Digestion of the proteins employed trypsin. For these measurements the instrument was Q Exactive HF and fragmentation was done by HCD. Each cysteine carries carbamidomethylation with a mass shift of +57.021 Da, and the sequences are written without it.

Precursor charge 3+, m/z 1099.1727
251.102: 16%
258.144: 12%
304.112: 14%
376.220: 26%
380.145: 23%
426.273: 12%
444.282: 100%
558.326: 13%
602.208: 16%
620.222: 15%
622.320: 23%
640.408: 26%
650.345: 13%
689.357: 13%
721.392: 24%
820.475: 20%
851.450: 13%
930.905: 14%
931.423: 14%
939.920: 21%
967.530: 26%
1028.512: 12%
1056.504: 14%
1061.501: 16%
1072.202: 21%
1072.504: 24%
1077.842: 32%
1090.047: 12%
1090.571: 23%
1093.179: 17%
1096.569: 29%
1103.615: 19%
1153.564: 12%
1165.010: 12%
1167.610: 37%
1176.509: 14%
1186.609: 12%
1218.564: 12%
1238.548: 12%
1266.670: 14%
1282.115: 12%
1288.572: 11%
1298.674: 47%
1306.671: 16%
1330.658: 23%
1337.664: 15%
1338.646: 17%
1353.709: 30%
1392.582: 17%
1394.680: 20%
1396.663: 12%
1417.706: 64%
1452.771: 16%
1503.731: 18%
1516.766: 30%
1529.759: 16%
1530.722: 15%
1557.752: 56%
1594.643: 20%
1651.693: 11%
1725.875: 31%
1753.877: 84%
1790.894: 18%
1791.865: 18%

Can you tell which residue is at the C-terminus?
Lysine, symbol K.

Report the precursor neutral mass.
3294.496 Da, which is the difference m/z − 1.00728 multiplied by 3.

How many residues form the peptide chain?
Its length is 29 residues.

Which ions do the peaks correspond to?
y2-NH3 258.144, TDS internal 304.112, y3 376.220, y5-CH4SO 558.326, b5-H2O 602.208, b5 620.222, y5 622.320, y6 721.392, y7 820.475, y15 2+ 851.450, b17-H2O 2+ 930.905, b17 2+ 939.920, y8 967.530, b9 1061.501, precursor-CH4SO 3+ 1077.842, precursor-H2O 3+ 1093.179, y9 1096.569, y10-CH4SO 1103.615, y21 2+ 1153.564, b21 2+ 1165.010, y10 1167.610, b10 1176.509, b22 2+ 1238.548, y11-CH4SO 1266.670, y23 2+ 1282.115, y11 1330.658, y24 2+ 1338.646, y12-CH4SO 1353.709, b12 1392.582, y12 1417.706, y13-CH4SO 1452.771, y13 1516.766, b14 1594.643, b15 1651.693

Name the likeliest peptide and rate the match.
EIDDM[Oxidation]IKEADTDSDGKVSYAEFVVM[Oxidation]VTQK
Match confidence: 90%
Likely co-fragmented peptide: RIPVSVTCNFYGYPVPTVK (2+, m/z 1099.08): y4 444.282, y6 640.408, b11 1337.664, b13 1557.752, b15 1753.877